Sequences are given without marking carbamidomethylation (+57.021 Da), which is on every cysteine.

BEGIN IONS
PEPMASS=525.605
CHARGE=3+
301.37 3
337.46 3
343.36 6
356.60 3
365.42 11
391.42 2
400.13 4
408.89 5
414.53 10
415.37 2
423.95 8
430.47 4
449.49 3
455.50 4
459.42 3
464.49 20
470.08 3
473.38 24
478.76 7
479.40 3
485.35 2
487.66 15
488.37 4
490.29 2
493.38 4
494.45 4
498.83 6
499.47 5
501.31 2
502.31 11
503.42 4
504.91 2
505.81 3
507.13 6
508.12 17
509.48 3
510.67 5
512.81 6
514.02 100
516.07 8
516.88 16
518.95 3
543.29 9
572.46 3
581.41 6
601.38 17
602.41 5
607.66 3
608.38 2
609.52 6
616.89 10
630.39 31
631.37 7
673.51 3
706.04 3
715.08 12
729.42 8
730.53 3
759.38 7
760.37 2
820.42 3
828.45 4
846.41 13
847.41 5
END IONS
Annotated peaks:
y3 343.36
y5 543.29
y6 630.39
y7 759.38
y8 846.41
y8++ 423.95
y9++ 487.66
b5 502.31
b6 601.38
b7 729.42
b7++ 365.42
b9++ 473.38
b10++ 516.88
b9-H2O++ 464.49
b14++ or y14-H2O++ 715.08
b5 iso1 503.42
b6 iso1 602.41
y6 iso1 631.37
b7 iso1 730.53
y7 iso1 760.37
y8 iso1 847.41
Putative peptide: KSQSAVQSESEAPVK, probability 99%
Calculated monoisotopic mass: 1573.7948 Da; Explained intensity: 45%; Bond coverage: 7 of 14; Measured neutral mass: 1573.793 Da; Stretches of unproven order: K1-A5, E11-A12, P13-K15

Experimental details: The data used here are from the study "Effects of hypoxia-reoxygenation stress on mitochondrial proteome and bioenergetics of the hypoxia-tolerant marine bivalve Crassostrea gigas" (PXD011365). The sample was taken from Magallana gigas. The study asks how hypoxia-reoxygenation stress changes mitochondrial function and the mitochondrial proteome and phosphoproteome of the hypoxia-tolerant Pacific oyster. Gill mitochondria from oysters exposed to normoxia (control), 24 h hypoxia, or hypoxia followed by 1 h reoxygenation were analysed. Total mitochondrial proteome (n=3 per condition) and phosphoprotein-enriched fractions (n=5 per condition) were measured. Conditions of this sample: material: gill mitochondria; extract: phosphoprotein-enriched mitochondrial proteins. Cleaved with trypsin. Fragment m/z values are accurate only to about 0.5.